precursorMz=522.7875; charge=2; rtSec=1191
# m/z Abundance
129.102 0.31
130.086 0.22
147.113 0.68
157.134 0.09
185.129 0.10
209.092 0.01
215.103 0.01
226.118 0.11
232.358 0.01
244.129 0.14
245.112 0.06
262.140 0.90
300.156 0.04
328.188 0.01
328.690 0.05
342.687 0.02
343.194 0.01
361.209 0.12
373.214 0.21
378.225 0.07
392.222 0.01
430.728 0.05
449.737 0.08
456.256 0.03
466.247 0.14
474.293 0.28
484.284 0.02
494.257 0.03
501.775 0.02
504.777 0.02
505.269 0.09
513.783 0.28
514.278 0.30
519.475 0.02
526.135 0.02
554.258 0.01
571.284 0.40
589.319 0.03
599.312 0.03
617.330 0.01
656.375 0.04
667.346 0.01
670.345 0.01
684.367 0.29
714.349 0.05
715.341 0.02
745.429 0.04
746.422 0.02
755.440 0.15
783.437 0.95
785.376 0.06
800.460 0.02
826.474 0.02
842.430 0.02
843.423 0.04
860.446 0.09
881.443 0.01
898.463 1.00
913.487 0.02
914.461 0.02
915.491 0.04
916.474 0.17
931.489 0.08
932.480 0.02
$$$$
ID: LADRDLVDK
Certainty: 99%
Chemical formula: C44H77N13O16; Mass error: -0.6 ppm; Matched intensity: 88%; Bond coverage: 8 of 8; Observed mass: 1043.560 Da; Order not shown by the fragments: none
Labelled peaks: y1-H2O at 129.102, y1-NH3 at 130.086, y1 at 147.113, a2 at 157.134, b2 at 185.129, internal-VD at 215.103, y2-H2O at 244.129, y2-NH3 at 245.112, y2 at 262.140, b3 at 300.156, internal-DLV at 328.188, b6²⁺ at 342.687, y3-H2O at 343.194, y3 at 361.209, y6²⁺ at 373.214, b7²⁺ at 392.222, y7²⁺ at 430.728, b8²⁺ at 449.737, b4 at 456.256, y8²⁺ at 466.247, y4 at 474.293, precursor-H2O²⁺ at 513.783, precursor-NH3²⁺ at 514.278, b5-NH3 at 554.258, b5 at 571.284, y5 at 589.319, a6 at 656.375, b6-NH3 at 667.346, b6 at 684.367, a7 at 755.440, b7 at 783.437, y7-H2O at 842.430, y7-NH3 at 843.423, y7 at 860.446, b8-NH3 at 881.443, b8 at 898.463, y8-NH3 at 914.461, y8 at 931.489

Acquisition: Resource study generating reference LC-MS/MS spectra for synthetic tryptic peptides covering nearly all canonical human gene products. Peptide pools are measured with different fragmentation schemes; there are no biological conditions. Conditions of this sample: run type: standard. These are HCD spectra. Sample: chemically synthesised peptides.